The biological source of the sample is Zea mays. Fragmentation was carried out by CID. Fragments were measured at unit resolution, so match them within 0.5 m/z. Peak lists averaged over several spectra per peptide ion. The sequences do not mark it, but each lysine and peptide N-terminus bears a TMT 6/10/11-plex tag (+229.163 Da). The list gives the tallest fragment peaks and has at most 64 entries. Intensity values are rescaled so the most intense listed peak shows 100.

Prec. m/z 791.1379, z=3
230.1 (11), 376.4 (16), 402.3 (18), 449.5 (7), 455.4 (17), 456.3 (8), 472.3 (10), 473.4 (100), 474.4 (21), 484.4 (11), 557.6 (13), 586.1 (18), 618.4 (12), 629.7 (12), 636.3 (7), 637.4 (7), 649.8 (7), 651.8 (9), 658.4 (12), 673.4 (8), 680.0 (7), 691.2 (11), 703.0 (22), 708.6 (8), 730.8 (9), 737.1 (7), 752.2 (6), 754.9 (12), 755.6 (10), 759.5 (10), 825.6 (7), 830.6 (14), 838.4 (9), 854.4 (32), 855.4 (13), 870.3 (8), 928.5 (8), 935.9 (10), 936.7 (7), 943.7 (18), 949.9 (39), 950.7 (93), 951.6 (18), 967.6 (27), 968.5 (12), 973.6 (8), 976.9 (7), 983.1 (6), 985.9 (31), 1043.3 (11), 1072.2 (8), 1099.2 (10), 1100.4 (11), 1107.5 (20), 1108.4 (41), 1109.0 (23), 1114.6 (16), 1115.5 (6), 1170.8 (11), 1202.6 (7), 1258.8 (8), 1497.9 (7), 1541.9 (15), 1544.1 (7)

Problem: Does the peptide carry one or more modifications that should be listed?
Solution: No modifications to list.

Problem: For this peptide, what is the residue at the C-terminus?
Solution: K = lysine.

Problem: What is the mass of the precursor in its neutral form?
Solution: Neutral mass: 2370.392 Da; formula: (m/z − 1.00728) × 3.

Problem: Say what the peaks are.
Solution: 473.4 is y2, 949.9 is b14++, 854.4 is b6, 985.9 is y14++, 967.6 is b7, 703.0 is y9++, 474.4 is y2 isotope, 402.3 is b2, 943.7 is y4, 586.1 is y7++, 455.4 is y2-H2O, 376.4 is y1, 1114.6 is b8, 1541.9 is b13, 830.6 is y3, 855.4 is b6 isotope, 968.5 is b7 isotope, 629.7 is y8++, 658.4 is b11++, 618.4 is b4-H2O, 1170.8 is y7, 484.4 is b7++, 1043.3 is y15++, 472.3 is y4++, 759.5 is y10++, 1258.8 is b10, 636.3 is b4, 976.9 is y14-H2O++, 1115.5 is b8 isotope

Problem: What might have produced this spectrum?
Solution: GDFSFALFSGGLLKPK (confident, 99%)

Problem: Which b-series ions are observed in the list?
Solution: b2, b4, b6, b7, b8, b10, b11, b13 and b14.

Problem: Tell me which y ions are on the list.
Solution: y1, y2, y3, y4, y7, y8, y9, y10, y14 and y15.

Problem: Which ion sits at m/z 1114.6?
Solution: The ion observed at m/z 1114.6 is b8. It represents the first 8 residues (GDFSFALF), charge 1+.